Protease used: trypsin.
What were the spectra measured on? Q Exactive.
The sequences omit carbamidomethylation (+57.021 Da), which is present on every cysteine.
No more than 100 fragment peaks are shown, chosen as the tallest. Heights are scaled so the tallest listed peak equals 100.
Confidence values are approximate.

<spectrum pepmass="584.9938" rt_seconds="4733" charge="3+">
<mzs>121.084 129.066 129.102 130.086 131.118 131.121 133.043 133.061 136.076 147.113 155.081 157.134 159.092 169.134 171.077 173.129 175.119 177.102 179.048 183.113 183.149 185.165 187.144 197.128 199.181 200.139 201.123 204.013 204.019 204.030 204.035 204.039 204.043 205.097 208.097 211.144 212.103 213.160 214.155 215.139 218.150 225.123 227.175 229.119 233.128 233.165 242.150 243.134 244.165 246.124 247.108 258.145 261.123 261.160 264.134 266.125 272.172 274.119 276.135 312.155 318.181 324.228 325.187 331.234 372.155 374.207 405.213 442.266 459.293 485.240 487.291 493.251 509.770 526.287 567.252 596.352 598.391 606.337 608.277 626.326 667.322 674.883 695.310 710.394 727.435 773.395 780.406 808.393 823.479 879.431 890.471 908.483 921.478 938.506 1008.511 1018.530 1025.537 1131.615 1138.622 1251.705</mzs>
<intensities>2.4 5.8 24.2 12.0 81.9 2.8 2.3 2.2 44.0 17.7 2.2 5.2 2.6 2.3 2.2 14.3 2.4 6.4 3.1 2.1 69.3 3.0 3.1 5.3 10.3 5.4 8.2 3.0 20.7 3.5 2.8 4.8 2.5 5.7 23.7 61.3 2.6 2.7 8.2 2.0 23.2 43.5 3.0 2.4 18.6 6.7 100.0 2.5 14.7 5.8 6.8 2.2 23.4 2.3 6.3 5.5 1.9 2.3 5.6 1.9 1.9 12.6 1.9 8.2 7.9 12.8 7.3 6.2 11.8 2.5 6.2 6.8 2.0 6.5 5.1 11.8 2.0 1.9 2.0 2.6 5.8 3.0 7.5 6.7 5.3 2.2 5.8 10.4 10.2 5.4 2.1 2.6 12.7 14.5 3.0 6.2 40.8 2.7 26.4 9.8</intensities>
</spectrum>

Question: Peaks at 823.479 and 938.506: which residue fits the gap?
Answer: Gap of 115.027 observed, consistent with residue mass 115.027 for aspartate (D).

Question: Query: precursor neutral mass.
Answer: 1751.960 Da, found by subtracting 1.00728 from the m/z and multiplying the difference by 3.

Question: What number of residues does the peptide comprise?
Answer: The peptide is 15 residues long.

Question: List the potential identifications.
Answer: LQYPLLSDLNHQIAK (very high)

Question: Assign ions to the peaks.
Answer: y_1 +K 147.113; y_2 +A 218.150; y_3 +I 331.234; y_4 +Q 459.293; y_5 +H 596.352; y_6 +N 710.394; y_7 +L 823.479; y_8 +D 938.506; y_9 +S 1025.537; y_10 +L 1138.622; y_11 +L 1251.705; y_12(2+) +P 674.883; b_2 +LQ 242.150; b_3 +Y 405.213; y_1-H2O 129.102; y_1-NH3 130.086; y_2-H2O 200.139; y_2-NH3 201.123; y_4-NH3 442.266; y_8-NH3 921.478; y_9-NH3 1008.511; b_2-NH3 225.123; b_4-NH3 485.240; a_2 214.155; PL-CO internal 183.149; LL-CO internal 199.181; PL internal 211.144; LL internal 227.175; DL internal 229.119; YP-CO internal 233.128; YP internal 261.123; HQ internal 266.125; PLL internal 324.228; YPL internal 374.207; YPLL internal 487.291; LNHQ internal 493.251; PLLSD internal 526.287; Y immonium 136.076

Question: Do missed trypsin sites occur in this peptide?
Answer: Missed sites: 0.

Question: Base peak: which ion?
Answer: Peak m/z 242.150 -> b_2: the first 2 residues (LQ), charge 1+.

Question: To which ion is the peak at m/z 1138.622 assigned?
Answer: m/z 1138.622 is assigned as y_10, that is, the last 10 residues (LSDLNHQIAK), charge 1+.